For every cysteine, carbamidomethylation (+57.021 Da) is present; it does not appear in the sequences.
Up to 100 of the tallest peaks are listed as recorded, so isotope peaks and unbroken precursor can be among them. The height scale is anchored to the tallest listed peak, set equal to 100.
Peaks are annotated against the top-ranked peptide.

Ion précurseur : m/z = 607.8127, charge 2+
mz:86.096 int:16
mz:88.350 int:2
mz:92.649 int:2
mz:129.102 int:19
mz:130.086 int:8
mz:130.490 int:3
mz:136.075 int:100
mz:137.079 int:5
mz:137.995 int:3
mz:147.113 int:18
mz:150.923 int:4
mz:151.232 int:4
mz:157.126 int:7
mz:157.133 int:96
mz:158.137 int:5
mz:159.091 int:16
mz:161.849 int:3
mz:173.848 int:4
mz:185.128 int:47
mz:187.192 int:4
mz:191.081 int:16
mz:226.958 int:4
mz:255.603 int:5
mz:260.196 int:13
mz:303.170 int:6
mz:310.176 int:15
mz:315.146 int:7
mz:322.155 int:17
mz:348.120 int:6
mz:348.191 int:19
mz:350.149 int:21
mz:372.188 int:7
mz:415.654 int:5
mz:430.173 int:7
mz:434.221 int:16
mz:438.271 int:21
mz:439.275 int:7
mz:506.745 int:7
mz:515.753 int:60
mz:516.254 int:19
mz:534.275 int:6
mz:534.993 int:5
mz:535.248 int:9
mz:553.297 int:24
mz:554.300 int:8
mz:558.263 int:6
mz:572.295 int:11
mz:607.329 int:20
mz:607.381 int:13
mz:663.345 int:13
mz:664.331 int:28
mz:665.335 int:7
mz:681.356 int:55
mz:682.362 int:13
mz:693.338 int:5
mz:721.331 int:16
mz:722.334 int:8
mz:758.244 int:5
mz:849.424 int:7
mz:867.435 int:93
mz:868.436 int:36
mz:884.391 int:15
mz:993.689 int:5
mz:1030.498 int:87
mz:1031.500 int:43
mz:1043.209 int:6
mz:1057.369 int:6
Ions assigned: 136.075: imm. Y, 157.133: a2+, 867.435: y6+, 1030.498: y7+, 515.753: y7++, 681.356: y5+, 185.128: b2+, 1031.500: y7+ M+1, 868.436: y6+ M+1, 664.331: y5-NH3+, 553.297: y4+, 438.271: y3+, 350.149: int YW, 348.191: b3+, 516.254: y7++ M+1, 129.102: y1-H2O+, 147.113: y1+, 322.155: int YW-CO, 86.096: imm. L/I, 434.221: y6++, 159.091: imm. W, 310.176: y2+, 663.345: y5-H2O+, 682.362: y5+ M+1, 572.295: y8++, 535.248: int QDKY, 130.086: y1-NH3+, 554.300: y4+ M+1, 372.188: int QDK, 315.146: int WQ, 430.173: int WQD, 849.424: y6-H2O+, 665.335: y5-NH3+ M+1, 506.745: y7-H2O++, 439.275: y3+ M+1, 534.275: b4+, 558.263: int WQDK, 158.137: a2+ M+1, 137.079: imm. Y M+1
Candidate sequences:
  ALYWQDKYK (confidence 0.99)
Elemental formula: C59H83N13O15
Share of listed intensity explained: 84%
Order taken from the database: none

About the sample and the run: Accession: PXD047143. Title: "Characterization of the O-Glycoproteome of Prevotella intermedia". This sample is of Prevotella intermedia ATCC 25611 = DSM 20706 origin. Conditions of this sample: strain: ATCC 25611. Protease: trypsin. Recorded on Orbitrap Fusion Lumos.